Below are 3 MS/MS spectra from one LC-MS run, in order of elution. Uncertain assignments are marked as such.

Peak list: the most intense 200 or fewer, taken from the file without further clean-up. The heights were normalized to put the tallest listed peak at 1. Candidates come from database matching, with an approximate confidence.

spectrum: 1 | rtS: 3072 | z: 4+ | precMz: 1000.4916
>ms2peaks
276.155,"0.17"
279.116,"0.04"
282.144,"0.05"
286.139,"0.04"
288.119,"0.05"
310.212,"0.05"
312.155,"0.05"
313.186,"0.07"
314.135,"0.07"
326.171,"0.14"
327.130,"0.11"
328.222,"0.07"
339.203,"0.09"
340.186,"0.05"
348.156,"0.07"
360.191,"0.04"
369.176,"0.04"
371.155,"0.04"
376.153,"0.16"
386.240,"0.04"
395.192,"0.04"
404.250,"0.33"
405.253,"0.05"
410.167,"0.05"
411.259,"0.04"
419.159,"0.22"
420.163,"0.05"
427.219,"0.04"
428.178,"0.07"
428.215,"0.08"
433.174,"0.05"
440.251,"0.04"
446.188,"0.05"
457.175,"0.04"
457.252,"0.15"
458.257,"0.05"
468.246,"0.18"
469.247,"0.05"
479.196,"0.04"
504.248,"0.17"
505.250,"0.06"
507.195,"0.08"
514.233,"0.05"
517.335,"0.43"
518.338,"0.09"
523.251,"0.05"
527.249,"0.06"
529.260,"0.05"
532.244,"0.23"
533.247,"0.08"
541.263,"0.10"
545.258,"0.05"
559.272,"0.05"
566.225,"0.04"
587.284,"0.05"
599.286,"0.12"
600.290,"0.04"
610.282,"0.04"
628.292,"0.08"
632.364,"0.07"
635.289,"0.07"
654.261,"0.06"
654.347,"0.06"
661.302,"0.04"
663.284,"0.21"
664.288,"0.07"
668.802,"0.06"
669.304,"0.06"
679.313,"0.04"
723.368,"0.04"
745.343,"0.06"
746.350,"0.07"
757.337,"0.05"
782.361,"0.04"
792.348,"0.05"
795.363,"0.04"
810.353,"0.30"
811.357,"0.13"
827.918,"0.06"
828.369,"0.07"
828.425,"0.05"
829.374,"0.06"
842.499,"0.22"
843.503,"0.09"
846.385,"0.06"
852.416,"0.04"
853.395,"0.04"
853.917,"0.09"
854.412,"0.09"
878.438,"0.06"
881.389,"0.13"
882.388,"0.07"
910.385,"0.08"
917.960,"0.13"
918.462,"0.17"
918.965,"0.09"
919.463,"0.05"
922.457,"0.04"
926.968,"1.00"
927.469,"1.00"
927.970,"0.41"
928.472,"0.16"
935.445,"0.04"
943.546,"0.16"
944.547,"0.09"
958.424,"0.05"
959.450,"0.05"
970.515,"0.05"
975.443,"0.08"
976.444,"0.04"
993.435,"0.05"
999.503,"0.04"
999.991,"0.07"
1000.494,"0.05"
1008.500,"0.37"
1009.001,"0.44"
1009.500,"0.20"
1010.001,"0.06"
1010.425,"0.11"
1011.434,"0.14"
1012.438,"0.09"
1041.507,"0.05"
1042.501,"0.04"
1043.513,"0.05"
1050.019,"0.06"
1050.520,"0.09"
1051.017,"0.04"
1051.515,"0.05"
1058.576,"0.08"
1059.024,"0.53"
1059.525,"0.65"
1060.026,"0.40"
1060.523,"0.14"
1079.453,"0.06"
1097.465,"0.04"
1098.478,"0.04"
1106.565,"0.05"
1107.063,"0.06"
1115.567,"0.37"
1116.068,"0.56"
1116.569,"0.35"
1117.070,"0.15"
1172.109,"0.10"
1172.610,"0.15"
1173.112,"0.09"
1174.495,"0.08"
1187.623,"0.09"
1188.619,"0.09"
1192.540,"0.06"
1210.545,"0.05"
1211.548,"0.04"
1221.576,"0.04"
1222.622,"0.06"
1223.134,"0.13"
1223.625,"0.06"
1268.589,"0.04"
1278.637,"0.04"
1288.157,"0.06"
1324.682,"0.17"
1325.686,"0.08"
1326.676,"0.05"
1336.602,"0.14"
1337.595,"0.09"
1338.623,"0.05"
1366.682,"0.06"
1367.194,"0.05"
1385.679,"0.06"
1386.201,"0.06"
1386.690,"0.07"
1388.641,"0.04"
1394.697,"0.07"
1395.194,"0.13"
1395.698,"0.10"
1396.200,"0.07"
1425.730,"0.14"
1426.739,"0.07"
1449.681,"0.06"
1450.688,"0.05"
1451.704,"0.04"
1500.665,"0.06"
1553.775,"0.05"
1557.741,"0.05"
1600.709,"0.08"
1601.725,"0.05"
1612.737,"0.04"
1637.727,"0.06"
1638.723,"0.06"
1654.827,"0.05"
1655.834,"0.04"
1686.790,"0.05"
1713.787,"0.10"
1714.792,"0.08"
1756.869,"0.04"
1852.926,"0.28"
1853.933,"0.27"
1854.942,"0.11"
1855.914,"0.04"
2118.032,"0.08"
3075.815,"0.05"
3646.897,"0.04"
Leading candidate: GVDM[Oxidation]IMFAESLGGTETLITYPTTQTHEDTPLDIKEK picked at isotope +1 (secure)
Ions assigned: 276.16 y2, 279.12 internal-MF, 288.12 internal-AES, 310.21 internal-TLI-H2O, 314.14 internal-DTP, 326.17 internal-PLD, 328.22 internal-TLI, 348.16 internal-FAE, 376.15 internal-DM[Oxidation]I, 386.24 y3-H2O, 404.25 y3, 405.25 y3 iso1, 419.16 b4, 420.16 b4 iso1, 427.22 internal-DTPL, 428.22 internal-PTTQ, 468.25 b5-CH4SO, 469.25 b5-CH4SO iso1, 479.20 internal-MFAE, 504.25 a5, 505.25 a5 iso1, 507.20 internal-DM[Oxidation]IM, 514.23 b5-H2O, 517.34 y4, 518.34 y4 iso1, 529.26 internal-PTTQT, 532.24 b5, 533.25 b5 iso1, 599.29 b6-CH4SO, 600.29 b6-CH4SO iso1, 632.36 y5, 635.29 a6, 663.28 b6, 664.29 b6 iso1, 746.35 b7-CH4SO, 782.36 a7, 792.35 b7-H2O, 810.35 b7, 811.36 b7 iso1, 827.92 y14++, 828.43 y14++ iso1, 842.50 y7, 843.50 y7 iso1, 853.40 a8, 878.44 y15++, 881.39 b8, 882.39 b8 iso1, 917.96 y16-H2O++, 918.46 y16-NH3++, 918.97 y16-NH3++ iso1, 919.46 y16-NH3++ iso2, 926.97 y16++, 927.47 y16++ iso1, 927.97 y16++ iso2, 928.47 y16++ iso3, 943.55 y8, 944.55 y8 iso1, 1008.50 y17++, 1009.00 y17++ iso1, 1009.50 y17++ iso2, 1010.00 y17++ iso3, 1010.43 b9, 1011.43 b9 iso1, 1012.44 b9 iso2, 1050.02 y18-H2O++, 1050.52 y18-NH3++, 1051.02 y18-NH3++ iso1, 1051.52 y18-NH3++ iso2, 1058.58 y9, 1059.02 y18++, 1059.53 y18++ iso1, 1060.03 y18++ iso2, 1060.52 y18++ iso3, 1079.45 b10-H2O, 1097.47 b10, 1098.48 b10 iso1, 1106.57 y19-H2O++, 1107.06 y19-H2O++ iso1, 1115.57 y19++, 1116.07 y19++ iso1, 1116.57 y19++ iso2, 1117.07 y19++ iso3, 1172.11 y20++, 1172.61 y20++ iso1, 1173.11 y20++ iso2, 1187.62 y10, 1188.62 y10 iso1, 1192.54 b11-H2O, 1210.55 b11, 1211.55 b11 iso1, 1222.62 y21++, 1223.13 y21++ iso1, 1278.64 y22-NH3++, 1324.68 y11, 1325.69 y11 iso1, 1394.70 y25++, 1395.19 y25++ iso1, 1395.70 y25++ iso2, 1396.20 y25++ iso3, 1425.73 y12, 1426.74 y12 iso1, 1553.78 y13, 1637.73 b16-H2O, 1638.72 b16-H2O iso1, 1654.83 y14, 1655.83 y14 iso1, 1852.93 y16, 1853.93 y16 iso1, 1854.94 y16 iso2

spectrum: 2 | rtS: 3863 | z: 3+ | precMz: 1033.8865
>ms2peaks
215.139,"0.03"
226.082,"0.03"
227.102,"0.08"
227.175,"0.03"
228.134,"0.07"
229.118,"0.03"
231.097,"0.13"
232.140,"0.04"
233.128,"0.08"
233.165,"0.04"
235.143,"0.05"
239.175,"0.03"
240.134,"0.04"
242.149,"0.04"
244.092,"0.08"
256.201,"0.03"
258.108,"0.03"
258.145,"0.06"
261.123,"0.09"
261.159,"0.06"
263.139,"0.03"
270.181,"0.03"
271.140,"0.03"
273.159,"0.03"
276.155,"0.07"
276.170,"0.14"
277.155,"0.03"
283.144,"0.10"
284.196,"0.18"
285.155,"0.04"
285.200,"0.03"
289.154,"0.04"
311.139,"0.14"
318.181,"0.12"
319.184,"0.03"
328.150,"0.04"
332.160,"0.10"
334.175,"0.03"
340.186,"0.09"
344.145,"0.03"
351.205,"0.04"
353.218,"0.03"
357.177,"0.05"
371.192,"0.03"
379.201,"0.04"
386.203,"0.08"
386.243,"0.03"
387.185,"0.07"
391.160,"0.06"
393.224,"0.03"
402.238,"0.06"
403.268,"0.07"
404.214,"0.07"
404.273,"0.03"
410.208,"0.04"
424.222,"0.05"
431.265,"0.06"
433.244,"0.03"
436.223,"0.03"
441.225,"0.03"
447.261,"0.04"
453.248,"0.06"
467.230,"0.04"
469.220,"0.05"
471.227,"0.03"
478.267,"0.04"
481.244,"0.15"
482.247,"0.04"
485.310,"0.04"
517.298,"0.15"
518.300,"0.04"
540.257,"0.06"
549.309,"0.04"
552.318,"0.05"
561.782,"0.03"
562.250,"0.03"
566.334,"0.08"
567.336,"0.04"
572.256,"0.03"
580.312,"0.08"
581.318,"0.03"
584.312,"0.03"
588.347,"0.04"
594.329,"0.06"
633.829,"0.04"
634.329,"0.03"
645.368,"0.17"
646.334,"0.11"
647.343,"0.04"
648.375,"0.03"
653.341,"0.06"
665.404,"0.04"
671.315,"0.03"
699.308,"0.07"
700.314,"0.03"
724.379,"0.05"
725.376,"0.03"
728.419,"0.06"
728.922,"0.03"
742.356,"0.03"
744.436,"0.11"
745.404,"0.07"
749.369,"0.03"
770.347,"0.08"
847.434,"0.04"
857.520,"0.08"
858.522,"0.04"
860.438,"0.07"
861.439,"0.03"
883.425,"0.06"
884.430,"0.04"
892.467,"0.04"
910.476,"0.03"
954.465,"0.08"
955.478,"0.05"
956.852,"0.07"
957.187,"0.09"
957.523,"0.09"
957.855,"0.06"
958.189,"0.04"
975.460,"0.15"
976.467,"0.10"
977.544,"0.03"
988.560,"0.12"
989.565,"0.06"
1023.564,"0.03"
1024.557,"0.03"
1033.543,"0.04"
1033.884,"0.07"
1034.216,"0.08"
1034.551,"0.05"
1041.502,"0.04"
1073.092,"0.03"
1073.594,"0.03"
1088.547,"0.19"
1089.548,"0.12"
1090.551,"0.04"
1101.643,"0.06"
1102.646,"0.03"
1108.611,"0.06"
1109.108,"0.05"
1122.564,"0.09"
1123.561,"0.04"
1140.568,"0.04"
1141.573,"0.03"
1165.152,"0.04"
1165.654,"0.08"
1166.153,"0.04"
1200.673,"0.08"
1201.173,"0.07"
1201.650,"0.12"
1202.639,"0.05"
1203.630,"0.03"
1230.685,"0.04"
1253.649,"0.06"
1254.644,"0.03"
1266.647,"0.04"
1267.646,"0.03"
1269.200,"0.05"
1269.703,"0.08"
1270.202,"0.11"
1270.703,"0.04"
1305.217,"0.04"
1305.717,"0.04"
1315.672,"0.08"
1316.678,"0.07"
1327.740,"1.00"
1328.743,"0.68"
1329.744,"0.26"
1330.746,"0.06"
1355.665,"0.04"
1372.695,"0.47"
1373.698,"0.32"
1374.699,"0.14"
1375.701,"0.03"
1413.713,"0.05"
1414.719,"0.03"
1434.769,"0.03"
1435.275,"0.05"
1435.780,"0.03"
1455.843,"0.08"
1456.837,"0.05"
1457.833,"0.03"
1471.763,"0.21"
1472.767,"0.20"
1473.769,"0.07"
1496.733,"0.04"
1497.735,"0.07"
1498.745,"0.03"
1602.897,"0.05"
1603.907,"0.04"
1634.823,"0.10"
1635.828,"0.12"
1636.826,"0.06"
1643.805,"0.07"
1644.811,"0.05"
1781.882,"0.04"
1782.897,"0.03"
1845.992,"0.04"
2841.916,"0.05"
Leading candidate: TEPYAHALASVINEFKPEIMLVGATAIGR picked at isotope +1 (secure)
Ions assigned: 228.13 internal-VGA, 231.10 b2, 232.14 y2, 240.13 internal-ASV-H2O, 242.15 internal-AIG, 258.15 internal-ASV, 270.18 internal-LVG, 328.15 b3, 332.16 internal-PYA, 340.19 internal-PEI, 357.18 internal-INE, 391.16 internal-NEF, 393.22 internal-AHAL, 469.22 internal-PYAH, 471.23 internal-PEIM, 540.26 internal-PYAHA, 561.78 b11-H2O++, 562.25 b5, 584.31 internal-PEIML, 588.35 y6, 645.37 y7, 653.34 internal-PYAHAL, 671.32 a6, 699.31 b6, 700.31 b6 iso1, 728.42 y14++, 728.92 y14++ iso1, 742.36 a7, 744.44 y8, 770.35 b7, 857.52 y9, 858.52 y9 iso1, 883.43 b8, 884.43 b8 iso1, 954.47 b9, 956.85 y27+++, 957.19 y27+++ iso1, 957.52 y27+++ iso2, 957.86 y27+++ iso3, 988.56 y10, 989.57 y10 iso1, 1033.54 p+++, 1033.88 p+++ iso1, 1034.22 p+++ iso2, 1034.55 p+++ iso3, 1041.50 b10, 1073.09 y20++, 1073.59 y20++ iso1, 1101.64 y11, 1102.65 y11 iso1, 1108.61 y21++, 1109.11 y21++ iso1, 1122.56 b11-H2O, 1123.56 b11-H2O iso1, 1140.57 b11, 1141.57 b11 iso1, 1165.15 y22++, 1165.65 y22++ iso1, 1166.15 y22++ iso2, 1200.67 y23++, 1201.17 y23++ iso1, 1230.69 y12, 1253.65 b12, 1254.64 b12 iso1, 1269.20 y24++, 1269.70 y24++ iso1, 1270.20 y24++ iso2, 1270.70 y24++ iso3, 1327.74 y13, 1328.74 y13 iso1, 1329.74 y13 iso2, 1330.75 y13 iso3, 1434.77 y27++, 1435.28 y27++ iso1, 1435.78 y27++ iso2, 1455.84 y14, 1456.84 y14 iso1, 1457.83 y14 iso2, 1496.73 b14, 1497.74 b14 iso1, 1498.75 b14 iso2, 1602.90 y15, 1603.91 y15 iso1, 1643.81 b15, 1644.81 b15 iso1, 1845.99 y17

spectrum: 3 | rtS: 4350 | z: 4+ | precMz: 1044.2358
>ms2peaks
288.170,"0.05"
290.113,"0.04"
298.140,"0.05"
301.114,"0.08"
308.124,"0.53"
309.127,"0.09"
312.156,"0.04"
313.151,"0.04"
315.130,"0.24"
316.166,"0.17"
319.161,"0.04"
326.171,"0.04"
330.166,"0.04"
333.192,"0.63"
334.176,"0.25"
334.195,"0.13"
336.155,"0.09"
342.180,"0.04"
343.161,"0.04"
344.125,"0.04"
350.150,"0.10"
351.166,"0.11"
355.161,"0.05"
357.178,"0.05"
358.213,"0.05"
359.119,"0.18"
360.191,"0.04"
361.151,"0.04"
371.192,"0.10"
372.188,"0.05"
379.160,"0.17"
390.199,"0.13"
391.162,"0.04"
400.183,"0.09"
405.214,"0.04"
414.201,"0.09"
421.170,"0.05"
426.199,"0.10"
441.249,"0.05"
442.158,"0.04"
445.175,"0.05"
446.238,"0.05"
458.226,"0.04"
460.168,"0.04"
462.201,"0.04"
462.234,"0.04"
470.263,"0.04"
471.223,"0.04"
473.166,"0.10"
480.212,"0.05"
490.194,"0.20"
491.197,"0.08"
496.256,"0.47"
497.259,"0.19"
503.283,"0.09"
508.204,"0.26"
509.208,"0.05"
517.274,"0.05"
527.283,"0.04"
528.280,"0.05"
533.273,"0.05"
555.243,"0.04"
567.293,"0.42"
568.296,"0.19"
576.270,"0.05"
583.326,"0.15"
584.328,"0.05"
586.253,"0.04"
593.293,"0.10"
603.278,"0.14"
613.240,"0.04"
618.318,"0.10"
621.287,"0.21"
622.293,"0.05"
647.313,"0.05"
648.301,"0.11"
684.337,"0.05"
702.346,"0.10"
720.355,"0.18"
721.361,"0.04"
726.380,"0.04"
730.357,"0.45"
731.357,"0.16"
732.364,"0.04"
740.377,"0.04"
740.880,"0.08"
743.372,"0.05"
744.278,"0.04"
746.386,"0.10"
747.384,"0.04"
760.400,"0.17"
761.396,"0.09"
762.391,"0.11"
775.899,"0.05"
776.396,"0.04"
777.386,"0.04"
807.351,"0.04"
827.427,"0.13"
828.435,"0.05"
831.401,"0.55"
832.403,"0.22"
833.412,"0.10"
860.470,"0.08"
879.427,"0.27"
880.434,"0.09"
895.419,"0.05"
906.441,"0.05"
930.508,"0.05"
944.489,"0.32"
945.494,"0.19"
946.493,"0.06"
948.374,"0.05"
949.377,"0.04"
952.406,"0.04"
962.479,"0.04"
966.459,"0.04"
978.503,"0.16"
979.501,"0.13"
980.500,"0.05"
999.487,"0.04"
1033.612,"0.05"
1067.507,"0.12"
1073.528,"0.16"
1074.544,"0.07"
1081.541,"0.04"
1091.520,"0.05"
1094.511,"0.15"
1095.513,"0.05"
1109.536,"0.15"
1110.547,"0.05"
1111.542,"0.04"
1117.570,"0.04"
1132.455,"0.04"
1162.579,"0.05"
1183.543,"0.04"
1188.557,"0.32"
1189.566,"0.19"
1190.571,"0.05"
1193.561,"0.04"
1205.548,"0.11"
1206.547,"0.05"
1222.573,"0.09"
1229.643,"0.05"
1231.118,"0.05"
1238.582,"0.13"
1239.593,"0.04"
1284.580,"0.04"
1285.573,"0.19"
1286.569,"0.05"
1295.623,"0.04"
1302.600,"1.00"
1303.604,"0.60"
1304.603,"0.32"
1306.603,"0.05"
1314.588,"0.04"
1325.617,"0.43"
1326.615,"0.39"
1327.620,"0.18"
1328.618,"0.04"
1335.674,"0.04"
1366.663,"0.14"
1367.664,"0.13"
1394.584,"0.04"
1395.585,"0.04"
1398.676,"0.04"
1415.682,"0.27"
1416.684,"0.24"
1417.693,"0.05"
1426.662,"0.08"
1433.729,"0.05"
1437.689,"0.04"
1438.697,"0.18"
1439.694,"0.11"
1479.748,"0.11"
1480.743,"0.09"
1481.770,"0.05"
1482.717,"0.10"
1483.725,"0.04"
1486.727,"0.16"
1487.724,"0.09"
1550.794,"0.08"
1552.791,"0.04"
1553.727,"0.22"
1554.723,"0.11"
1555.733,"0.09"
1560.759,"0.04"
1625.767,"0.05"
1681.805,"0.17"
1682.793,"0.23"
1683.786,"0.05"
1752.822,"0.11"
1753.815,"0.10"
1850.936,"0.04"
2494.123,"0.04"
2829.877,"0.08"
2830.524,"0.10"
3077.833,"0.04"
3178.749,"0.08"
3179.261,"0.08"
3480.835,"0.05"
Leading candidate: DSMAHAMGFTTPFLTFTGDYVADNVFIQDANQYIADGK picked at isotope +2 (uncertain); alternatively DSMAHAMGFTTPFLTFTGDYVADN[Deamidated]VFIQDANQYIADGK picked at isotope +1 (outside chance)
Ions assigned, taking the likeliest candidate: 319.16 y3, 372.19 y4-H2O, 390.20 y4, 503.28 y5, 603.28 y11-NH3++, 613.24 b6, 744.28 b7, 777.39 y7-NH3, 948.37 b9, 949.38 b9 iso1, 1094.51 y10, 1095.51 y10 iso1, 1132.46 b11-H2O, 1205.55 y11-NH3, 1206.55 y11-NH3 iso1, 1222.57 y11, 1394.58 b13, 1395.59 b13 iso1, 1482.72 y13, 1483.73 y13 iso1, 1553.73 y28-NH3++

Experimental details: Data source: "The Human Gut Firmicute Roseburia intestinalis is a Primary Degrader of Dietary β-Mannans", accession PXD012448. Taxonomy: Roseburia intestinalis L1-82. Experimental condition: strain: L1-82; genome: PRJNA30005; medium: YCFA with 0.5% glucose; time: mid-exponential phase. Digestion protease: trypsin. The fragmentation method was HCD, and the measurements were made on Q Exactive.